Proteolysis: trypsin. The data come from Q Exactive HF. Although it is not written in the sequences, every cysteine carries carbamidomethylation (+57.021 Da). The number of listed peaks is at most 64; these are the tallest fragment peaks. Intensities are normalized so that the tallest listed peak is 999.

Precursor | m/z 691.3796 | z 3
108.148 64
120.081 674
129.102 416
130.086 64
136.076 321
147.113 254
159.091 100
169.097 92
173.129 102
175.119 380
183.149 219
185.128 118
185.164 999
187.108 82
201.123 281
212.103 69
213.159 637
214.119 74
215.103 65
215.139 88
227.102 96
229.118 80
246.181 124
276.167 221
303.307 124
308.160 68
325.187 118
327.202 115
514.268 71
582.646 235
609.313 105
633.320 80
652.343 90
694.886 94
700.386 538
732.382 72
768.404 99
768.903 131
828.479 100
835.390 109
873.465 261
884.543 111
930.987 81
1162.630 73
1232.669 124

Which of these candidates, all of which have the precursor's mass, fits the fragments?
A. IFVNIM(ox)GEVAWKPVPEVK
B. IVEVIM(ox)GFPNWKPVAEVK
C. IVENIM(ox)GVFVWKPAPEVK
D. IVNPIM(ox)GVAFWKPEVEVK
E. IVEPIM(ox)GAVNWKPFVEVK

Answer: D
Matched b and y fragment ions: 2 for A, 3 for B, 3 for C, 10 for D and 3 for E.

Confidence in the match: 0.99
Fragment ions: {"120.081": "F immonium", "129.102": "y1-H2O", "130.086": "y1-NH3", "147.113": "y1", "159.091": "W immonium", "185.164": "a2", "201.123": "int(EV-CO)", "212.103": "int(NP)", "213.159": "b2", "214.119": "int(VN)", "227.102": "int(PE)", "229.118": "int(EV)", "246.181": "y2", "325.187": "int(NPI)", "327.202": "b3", "514.268": "int(PIM(ox)GV)", "582.646": "y15+++", "694.886": "y12++", "700.386": "y6", "768.404": "y13++", "768.903": "y13++ 13C", "828.479": "y7", "873.465": "y15++", "1232.669": "y10"}